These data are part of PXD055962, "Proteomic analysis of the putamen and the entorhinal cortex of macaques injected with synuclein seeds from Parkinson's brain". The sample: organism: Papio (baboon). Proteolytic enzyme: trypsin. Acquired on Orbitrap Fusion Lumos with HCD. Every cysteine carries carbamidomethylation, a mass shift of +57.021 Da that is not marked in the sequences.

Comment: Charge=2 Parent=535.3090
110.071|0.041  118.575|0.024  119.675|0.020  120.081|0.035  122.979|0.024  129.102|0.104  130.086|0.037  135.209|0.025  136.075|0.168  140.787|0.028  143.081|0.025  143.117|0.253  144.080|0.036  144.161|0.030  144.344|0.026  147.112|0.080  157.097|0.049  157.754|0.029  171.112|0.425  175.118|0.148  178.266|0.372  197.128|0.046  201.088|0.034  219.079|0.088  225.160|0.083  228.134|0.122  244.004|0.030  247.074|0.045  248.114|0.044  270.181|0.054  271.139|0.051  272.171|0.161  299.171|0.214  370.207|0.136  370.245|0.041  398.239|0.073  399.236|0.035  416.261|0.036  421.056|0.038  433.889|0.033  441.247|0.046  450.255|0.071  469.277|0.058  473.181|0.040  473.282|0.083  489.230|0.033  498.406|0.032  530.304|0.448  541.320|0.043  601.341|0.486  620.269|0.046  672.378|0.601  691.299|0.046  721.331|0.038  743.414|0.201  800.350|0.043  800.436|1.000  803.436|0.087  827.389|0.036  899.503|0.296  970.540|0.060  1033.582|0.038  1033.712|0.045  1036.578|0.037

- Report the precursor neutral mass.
  Using (m/z − 1.00728) × 2, the mass is 1068.603 Da.

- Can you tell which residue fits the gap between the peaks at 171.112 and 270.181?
  Peak-to-peak difference 99.069; matches valine (V), residue mass 99.068.

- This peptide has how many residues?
  Residues: 13.

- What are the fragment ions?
  m/z 175.118: y1 +R
m/z 416.261: y4 +AGL
m/z 473.282: y5 +G
m/z 530.304: y6 +G
m/z 601.341: y7 +A
m/z 672.378: y8 +A
m/z 743.414: y9 +A
m/z 800.436: y10 +G
m/z 899.503: y11 +V
m/z 450.255: y11 2+
m/z 970.540: y12 +A
m/z 171.112: b2 +VA
m/z 270.181: b3 +V
m/z 398.239: b5 +GA
m/z 469.277: b6 +A
m/z 399.236: y4-NH3
m/z 143.117: a2
m/z 370.245: a5
m/z 129.102: VG-CO internal
m/z 143.081: AA internal
m/z 157.097: VG internal
m/z 228.134: AVG internal
m/z 271.139: GAAA internal
m/z 299.171: AVGA internal

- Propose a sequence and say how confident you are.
  - VAVGAAAGGAGLR (99%)

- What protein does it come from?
  Synaptotagmin-5 (A0A0A0MWK6, Papio anubis), residues 339 to 351.

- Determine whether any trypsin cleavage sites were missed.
  Missed sites: 0.